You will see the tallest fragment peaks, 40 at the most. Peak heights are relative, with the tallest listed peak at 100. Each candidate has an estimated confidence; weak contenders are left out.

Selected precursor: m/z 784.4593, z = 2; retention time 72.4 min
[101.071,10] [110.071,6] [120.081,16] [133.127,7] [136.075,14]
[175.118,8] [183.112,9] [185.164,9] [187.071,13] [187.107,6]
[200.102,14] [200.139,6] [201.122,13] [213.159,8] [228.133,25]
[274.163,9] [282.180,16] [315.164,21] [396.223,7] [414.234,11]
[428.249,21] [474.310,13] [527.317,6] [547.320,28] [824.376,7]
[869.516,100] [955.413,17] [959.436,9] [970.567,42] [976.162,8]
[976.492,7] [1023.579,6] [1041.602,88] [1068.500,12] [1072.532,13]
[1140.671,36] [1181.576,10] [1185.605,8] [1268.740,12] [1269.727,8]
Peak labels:
* 175.118 = y1
* 869.516 = y8
* 970.567 = y9
* 1041.602 = y10
* 1140.671 = y11
* 1268.740 = y12
* 201.122 = b2
* 428.249 = b4
* 527.317 = b5
* 183.112 = b2-H2O
* 282.180 = b3-H2O
* 187.107 = int SV
* 200.139 = int VQ-CO
* 228.133 = int VQ
* 315.164 = int SVQ
* 396.223 = int PALN
* 414.234 = int SVQV
* 101.071 = immonium Q
Match: ISVQVATPALNLSVR [99%]
Mods: none
Elemental formula: C69H122N20O21
Monoisotopic mass: 1566.9093 Da
Mass error: -3.4 ppm
Matched intensity: 65%
Bond coverage: 7 of 14
Order taken from the database: I1-S2, P8-V14

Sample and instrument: Sample from Homo sapiens. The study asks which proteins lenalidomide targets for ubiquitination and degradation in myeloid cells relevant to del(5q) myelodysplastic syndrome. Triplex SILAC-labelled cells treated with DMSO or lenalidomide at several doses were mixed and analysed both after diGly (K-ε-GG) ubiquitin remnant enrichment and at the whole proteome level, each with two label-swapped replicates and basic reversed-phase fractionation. enzyme=trypsin. Fragmentation | HCD.